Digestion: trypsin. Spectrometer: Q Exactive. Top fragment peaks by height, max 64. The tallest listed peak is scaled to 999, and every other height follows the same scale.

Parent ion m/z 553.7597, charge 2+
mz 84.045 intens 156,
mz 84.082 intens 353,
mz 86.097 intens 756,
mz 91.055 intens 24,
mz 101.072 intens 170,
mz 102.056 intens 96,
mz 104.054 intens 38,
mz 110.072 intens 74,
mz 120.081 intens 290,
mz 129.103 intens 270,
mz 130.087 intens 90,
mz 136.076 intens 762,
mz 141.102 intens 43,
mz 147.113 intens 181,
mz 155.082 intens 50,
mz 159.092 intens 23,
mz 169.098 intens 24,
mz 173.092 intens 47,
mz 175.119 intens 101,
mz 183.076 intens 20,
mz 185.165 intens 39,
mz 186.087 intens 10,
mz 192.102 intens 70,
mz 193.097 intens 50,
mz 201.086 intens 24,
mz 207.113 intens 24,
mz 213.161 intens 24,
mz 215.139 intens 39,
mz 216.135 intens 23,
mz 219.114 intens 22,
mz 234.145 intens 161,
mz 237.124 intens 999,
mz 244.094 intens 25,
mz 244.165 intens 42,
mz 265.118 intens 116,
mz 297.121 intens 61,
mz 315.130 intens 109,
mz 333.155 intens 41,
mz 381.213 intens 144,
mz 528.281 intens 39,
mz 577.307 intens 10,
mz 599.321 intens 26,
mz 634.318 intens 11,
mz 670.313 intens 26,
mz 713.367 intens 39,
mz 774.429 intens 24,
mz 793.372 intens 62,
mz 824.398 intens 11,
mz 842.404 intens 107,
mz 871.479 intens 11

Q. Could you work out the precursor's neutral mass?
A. It comes to 1105.505 Da, via (m/z − 1.00728) × 2.

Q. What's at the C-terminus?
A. Lysine (K)

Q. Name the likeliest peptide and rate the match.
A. TYENAFFSK
Match probability: 0.99
Other contenders: none close

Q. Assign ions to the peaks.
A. 84.045 = imm E-H2O, 84.082 = imm K-NH3, 102.056 = imm E, 120.081 = imm F, 129.103 = y1-H2O, 130.087 = y1-NH3, 136.076 = imm Y, 147.113 = y1, 186.087 = internal-NA, 216.135 = y2-H2O, 219.114 = internal-AF, 234.145 = y2, 237.124 = a2, 244.094 = internal-EN, 265.118 = b2, 297.121 = internal-ENA-H2O, 315.130 = internal-ENA, 333.155 = internal-NAF, 381.213 = y3, 528.281 = y4, 599.321 = y5, 713.367 = y6, 824.398 = y7-H2O, 842.404 = y7

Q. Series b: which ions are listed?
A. b2.

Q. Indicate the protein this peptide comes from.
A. RGS1-HXK1-interacting protein 1 (RHIP1, Q84K90), residues 93 to 101; number of other genes with the same peptide: 1.

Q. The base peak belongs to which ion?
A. m/z 237.124 is due to a2, that is, the first 2 residues (TY), charge 1+, minus CO.